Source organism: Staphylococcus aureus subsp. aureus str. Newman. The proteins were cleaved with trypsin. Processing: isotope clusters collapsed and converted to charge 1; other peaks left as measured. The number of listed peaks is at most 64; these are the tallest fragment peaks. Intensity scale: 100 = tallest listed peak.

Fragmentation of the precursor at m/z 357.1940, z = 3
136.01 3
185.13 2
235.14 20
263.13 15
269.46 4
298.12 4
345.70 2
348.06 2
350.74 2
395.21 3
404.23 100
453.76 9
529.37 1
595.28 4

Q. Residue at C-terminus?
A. R, arginine.

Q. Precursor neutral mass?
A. Mass (neutral) 1068.560 Da, computed as (m/z − 1.00728) × 3.

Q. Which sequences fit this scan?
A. YVVIGHSER(+10.01) - fairly high, 95%

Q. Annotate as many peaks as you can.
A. y7++ (404.23), a2 (235.14), b2 (263.13), y8++ (453.76), y5 (595.28), y7-H2O++ (395.21), y1 (185.13)

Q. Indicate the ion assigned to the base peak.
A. That peak, m/z 404.23, is y7++: the last 7 residues (VIGHSER), charge 2+.

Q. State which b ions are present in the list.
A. b2.

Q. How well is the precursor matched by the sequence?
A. A theoretical m/z of 357.1937 puts the error at +0.9 ppm.